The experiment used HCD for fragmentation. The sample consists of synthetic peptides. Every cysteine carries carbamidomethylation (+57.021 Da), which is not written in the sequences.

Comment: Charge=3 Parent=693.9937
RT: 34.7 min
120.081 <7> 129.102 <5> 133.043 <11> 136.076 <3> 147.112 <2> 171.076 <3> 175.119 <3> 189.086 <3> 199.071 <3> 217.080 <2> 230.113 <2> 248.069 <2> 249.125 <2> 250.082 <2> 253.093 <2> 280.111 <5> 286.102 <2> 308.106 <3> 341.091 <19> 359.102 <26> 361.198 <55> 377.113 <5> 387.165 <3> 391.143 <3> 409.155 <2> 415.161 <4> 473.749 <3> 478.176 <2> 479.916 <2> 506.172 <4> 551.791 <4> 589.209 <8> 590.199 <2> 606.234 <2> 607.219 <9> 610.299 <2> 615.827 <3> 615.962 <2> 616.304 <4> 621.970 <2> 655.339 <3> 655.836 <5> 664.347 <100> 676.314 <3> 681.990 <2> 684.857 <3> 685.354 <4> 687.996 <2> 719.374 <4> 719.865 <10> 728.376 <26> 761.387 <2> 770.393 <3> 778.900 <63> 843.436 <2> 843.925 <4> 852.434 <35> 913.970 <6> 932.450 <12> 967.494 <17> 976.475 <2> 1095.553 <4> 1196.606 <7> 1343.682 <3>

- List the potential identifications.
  {"ESCFTQPQGVLSRNDWR": "very high"}

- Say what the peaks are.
  imm F 120.081 | imm C(cam) 133.043 | y1 175.119 | a2 189.086 | b2-H2O 199.071 | b2 217.080 | int. TQ 230.113 | int. SC 248.069 | int. FT 249.125 | int. CF-CO 280.111 | int. CF 308.106 | b3-H2O 359.102 | y2 361.198 | b3 377.113 | int. CFT-H2O 391.143 | int. CFT 409.155 | y7^2 473.749 | b4-H2O 506.172 | y9^2 551.791 | b5-H2O 607.219 | y10^2 615.827 | y15^3 621.970 | y11-H2O^2 655.339 | y11-NH3^2 655.836 | y11^2 664.347 | p-H2O^3 687.996 | y12-H2O^2 719.374 | y12-NH3^2 719.865 | y12^2 728.376 | y13-NH3^2 770.393 | y13^2 778.900 | y14-H2O^2 843.436 | y14-NH3^2 843.925 | y14^2 852.434 | y15^2 932.450